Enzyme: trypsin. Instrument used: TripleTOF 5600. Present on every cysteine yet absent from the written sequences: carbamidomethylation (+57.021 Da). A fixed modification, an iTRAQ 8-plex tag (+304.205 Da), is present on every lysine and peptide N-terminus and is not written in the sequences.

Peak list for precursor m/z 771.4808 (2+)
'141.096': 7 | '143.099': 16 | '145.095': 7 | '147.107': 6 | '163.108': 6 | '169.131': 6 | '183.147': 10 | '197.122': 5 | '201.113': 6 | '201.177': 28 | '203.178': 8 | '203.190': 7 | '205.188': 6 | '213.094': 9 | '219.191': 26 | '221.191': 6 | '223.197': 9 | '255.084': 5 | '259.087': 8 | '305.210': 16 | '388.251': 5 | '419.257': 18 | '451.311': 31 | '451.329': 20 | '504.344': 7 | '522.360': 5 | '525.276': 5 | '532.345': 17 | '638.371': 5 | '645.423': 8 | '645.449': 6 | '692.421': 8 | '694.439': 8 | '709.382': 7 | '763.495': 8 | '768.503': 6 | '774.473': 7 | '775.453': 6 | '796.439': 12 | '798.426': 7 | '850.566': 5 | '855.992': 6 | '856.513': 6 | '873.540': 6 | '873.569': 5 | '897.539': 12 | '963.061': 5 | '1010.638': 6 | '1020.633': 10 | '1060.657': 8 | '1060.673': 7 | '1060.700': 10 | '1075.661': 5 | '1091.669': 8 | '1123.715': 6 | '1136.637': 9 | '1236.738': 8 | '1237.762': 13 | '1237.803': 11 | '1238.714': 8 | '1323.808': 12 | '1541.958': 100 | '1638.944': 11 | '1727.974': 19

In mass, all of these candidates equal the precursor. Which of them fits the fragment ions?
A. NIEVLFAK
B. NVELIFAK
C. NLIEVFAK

Answer C: NLIEVFAK.

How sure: 99%
Labelled peaks: 1541.958 (prec+) | 451.311 (y1+) | 419.257 (b1+) | 532.345 (b2+) | 897.539 (y5+) | 1091.669 (b7+) | 645.423 (b3+) | 504.344 (a2+) | 774.473 (b4+) | 768.503 (y4+) | 873.540 (b5+) | 1010.638 (y6+) | 1123.715 (y7+) | 856.513 (b5-NH3+) | 522.360 (y2+)